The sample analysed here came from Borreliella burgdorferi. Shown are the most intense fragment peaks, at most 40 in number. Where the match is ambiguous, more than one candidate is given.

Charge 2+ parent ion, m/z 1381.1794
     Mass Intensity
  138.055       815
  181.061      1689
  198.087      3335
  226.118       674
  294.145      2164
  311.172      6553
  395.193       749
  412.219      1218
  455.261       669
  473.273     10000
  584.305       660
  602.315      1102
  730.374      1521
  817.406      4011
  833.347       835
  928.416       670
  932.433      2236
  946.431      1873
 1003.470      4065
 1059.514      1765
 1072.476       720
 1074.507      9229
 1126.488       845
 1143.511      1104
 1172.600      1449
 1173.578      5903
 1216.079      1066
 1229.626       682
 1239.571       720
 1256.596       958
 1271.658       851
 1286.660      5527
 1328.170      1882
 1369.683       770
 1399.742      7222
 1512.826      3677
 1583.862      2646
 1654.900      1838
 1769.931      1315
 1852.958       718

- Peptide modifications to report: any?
  Yes. What should be reported: acetylation on the N-terminus, oxidation on M2 and oxidation on M9.

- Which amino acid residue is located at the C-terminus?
  Lysine (K)

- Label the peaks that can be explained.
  [(473.273, "y4"), (602.315, "y5"), (730.374, "y7"), (817.406, "y8"), (932.433, "y9"), (1003.470, "y10"), (1074.507, "y11"), (1173.578, "y12"), (1286.660, "y13"), (1399.742, "y14"), (1512.826, "y15"), (1583.862, "y16"), (1654.900, "y17"), (1769.931, "y18"), (1229.626, "y25²⁺"), (455.261, "y4-H2O"), (584.305, "y5-H2O"), (1852.958, "y19-CH4SO"), (928.416, "b9-CH4SO"), (226.118, "internal PQ")]

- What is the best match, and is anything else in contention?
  {"(+42.01)-NM(+15.99)ITGAAQM(+15.99)DAAILLVAADSGAEPQTK": "99%"}

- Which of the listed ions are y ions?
  y4, y5, y7, y8, y9, y10, y11, y12, y13, y14, y15, y16, y17, y18 and y25.